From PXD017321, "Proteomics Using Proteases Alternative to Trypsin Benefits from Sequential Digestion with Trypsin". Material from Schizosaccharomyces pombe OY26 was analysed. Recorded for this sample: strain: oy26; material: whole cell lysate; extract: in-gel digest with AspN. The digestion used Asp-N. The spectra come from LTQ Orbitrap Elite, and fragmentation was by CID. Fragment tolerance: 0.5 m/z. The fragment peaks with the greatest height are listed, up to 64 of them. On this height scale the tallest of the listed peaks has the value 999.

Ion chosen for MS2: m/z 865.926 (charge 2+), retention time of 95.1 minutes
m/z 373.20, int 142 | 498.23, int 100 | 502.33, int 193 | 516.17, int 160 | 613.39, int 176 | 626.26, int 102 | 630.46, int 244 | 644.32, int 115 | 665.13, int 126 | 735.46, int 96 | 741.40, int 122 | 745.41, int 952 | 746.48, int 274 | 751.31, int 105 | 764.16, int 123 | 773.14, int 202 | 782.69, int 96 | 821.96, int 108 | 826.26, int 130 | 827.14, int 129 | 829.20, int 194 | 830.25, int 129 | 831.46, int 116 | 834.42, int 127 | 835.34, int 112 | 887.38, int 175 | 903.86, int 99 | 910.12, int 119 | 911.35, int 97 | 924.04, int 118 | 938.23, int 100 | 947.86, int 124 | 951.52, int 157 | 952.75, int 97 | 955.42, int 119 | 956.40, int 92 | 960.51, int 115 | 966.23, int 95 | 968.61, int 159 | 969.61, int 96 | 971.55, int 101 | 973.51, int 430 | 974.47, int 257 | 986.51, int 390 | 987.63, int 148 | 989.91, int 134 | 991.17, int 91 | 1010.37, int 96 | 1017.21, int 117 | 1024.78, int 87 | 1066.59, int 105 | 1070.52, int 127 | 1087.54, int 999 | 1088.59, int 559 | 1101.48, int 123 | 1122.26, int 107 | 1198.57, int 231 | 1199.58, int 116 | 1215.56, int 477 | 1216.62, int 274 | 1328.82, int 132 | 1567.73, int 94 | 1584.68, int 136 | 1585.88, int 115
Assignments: 373.20 y3; 498.23 b5-H2O; 502.33 y4; 516.17 b5; 613.39 y5-NH3; 626.26 b6-H2O; 630.46 y5; 644.32 b6; 665.13 y11++; 745.41 y6; 746.48 y6 isotope; 773.14 y13++; 887.38 b8; 955.42 y8-H2O; 956.40 y8-H2O isotope; 973.51 y8; 974.47 y8 isotope; 986.51 b9; 987.63 b9 isotope; 1070.52 y9-NH3; 1087.54 y9; 1088.59 y9 isotope; 1101.48 b10; 1198.57 y10-NH3; 1199.58 y10-NH3 isotope; 1215.56 y10; 1216.62 y10 isotope; 1328.82 y11; 1567.73 b14-NH3; 1584.68 b14; 1585.88 b14 isotope
First choice: DATDLQNEVDQELLK
Posterior probability: 99%
Formula: C72H119N19O30; Monoisotopic mass: 1729.8370 Da; From protein: Eukaryotic peptide chain release factor GTP-binding subunit (sup35, O74718); Protein positions: 217-231; Protein's organism: Schizosaccharomyces pombe